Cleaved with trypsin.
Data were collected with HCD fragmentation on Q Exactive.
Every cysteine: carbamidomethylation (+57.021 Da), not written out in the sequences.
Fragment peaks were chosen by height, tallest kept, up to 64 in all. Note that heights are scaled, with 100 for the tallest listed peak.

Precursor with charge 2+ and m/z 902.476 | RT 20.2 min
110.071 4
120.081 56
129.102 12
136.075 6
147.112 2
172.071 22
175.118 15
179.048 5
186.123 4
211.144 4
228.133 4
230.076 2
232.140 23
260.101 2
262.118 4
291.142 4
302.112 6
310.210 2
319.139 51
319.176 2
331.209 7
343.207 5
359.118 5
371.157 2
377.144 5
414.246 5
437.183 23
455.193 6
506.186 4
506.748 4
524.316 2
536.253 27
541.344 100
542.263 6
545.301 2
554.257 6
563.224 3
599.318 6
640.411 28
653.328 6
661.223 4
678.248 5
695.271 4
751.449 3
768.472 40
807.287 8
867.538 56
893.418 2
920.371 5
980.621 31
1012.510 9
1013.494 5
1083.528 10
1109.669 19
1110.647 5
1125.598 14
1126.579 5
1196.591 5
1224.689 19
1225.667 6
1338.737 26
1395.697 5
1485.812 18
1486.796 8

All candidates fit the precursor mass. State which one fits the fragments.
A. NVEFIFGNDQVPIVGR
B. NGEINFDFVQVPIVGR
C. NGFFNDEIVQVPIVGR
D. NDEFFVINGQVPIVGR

The answer is C. Matches among the b and y ions: 6 for A, 8 for B, 15 for C and 9 for D.

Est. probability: 99%
Labelled peaks: 120.08 (imm F), 172.07 (b2), 175.12 (y1), 211.14 (int PI), 228.13 (int VQ), 230.08 (int ND), 232.14 (y2), 262.12 (int FN), 291.14 (a3), 302.11 (b3-NH3), 310.21 (int VPI), 319.14 (b3), 331.21 (y3), 359.12 (int NDE), 377.14 (int FND), 506.19 (int FNDE), 524.32 (y5-NH3), 541.34 (y5), 563.22 (b5-NH3), 640.41 (y6), 678.25 (b6-NH3), 695.27 (b6), 751.45 (y7-NH3), 768.47 (y7), 807.29 (b7-NH3), 867.54 (y8), 920.37 (b8-NH3), 980.62 (y9), 1109.67 (y10), 1224.69 (y11), 1338.74 (y12), 1485.81 (y13)